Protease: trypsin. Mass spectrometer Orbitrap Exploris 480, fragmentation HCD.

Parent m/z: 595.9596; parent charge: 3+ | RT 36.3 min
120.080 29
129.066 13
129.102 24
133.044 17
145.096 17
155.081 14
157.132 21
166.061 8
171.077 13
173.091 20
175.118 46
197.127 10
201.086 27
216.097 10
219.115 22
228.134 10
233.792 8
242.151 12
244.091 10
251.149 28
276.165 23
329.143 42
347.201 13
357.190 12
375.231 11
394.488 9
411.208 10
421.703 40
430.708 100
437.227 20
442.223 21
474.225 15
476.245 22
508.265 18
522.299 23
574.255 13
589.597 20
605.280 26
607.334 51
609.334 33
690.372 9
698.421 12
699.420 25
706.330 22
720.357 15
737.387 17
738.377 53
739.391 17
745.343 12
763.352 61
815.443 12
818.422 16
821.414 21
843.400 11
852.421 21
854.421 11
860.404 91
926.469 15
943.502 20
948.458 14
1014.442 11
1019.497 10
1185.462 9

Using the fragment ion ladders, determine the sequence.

The precursor m/z of 595.9596 at charge 3+ translates to a neutral mass of 1784.857 Da.

For the y series, read from the C-terminus and start from water plus a proton (19.018):
y1 175.118: +156.100 = R
y2 276.165: +101.047 = T
y3 347.201: +71.036 = A
y4 476.245: +129.044 = E
y5 605.280: +129.035 = E
y6 706.330: +101.050 = T
y7 763.352: +57.022 = G
y8 860.404: +97.052 = P
Spacing between the final y ion and MH+: 925.46 = an unassigned stretch

Starting from a proton (1.007), the b series reads from the N-terminus:
b2 251.149: +250.142 = possibly H + L/I
b3 437.227: +186.078 = W
b4 508.265: +71.038 = A
b5 607.334: +99.069 = V
b6 738.377: +131.043 = M

Across the two ladders, b 738.377 to the complement of y 860.404: 188.09 = possibly S + T

Combined: {250.142}WAVM{188.09}PGTEEATR. These steps give only the mass of each gap.

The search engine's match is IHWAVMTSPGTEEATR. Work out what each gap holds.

- IH: calculated 250.143, observed 250.142
- TS: calculated 188.080, observed 188.09
Peptide mass: 1784.852 Da (calculated).

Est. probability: 99%
Identified fragments:
- y1, 175.118
- y2, 276.165
- y3, 347.201
- y4, 476.245
- y5, 605.280
- y6, 706.330
- y7, 763.352
- y8, 860.404
- y8++, 430.708
- y9++, 474.225
- b2, 251.149
- b3, 437.227
- b3++, 219.115
- b4, 508.265
- b5, 607.334
- b6, 738.377
- y7-H2O, 745.343
- y8-H2O++, 421.703
- b6-H2O, 720.357
- b7-H2O, 821.414
- b7-H2O++, 411.208
- int. AT-CO, 145.096
- int. PG, 155.081
- int. AT, 173.091
- int. EA, 201.086
- int. WAV, 357.190